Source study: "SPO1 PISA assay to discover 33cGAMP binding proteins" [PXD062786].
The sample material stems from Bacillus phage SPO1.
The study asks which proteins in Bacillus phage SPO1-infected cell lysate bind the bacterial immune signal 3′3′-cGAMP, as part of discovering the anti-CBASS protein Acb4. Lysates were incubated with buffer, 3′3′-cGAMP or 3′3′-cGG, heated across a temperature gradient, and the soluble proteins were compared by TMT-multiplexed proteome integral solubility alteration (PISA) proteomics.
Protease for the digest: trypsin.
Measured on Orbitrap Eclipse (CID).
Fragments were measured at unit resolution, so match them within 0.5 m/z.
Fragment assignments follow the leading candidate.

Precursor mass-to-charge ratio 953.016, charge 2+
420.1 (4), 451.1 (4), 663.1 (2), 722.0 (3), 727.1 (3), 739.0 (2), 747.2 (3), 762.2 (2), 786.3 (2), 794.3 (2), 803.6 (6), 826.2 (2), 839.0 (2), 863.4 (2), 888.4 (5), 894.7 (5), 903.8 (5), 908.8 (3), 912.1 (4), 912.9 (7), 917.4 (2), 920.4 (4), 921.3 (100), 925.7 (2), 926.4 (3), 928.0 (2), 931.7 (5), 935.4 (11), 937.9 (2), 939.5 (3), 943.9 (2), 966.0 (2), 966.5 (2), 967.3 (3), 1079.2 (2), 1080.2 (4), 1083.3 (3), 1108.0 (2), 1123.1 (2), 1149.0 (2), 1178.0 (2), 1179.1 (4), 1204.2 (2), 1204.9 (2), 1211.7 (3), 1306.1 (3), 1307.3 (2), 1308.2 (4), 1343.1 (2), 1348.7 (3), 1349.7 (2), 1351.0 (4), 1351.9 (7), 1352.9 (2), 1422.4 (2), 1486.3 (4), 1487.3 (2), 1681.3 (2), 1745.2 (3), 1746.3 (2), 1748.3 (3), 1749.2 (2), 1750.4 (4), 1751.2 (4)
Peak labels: 451.1: y1 +K(tmtpro), 826.2: y4 +VEM(ox), 939.5: y5 +I, 420.1: b1 +(tmtpro)-D, 921.3: y5-H2O, 943.9: precursor-H2O^2
Sequence: (tmtpro)-DFGLNDIVEM(ox)K(tmtpro) 0.95
Theoretical neutral mass: 1904.0210 Da
Explained intensity: 39%
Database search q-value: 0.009
Order taken from the database: F2-D6, V8-M10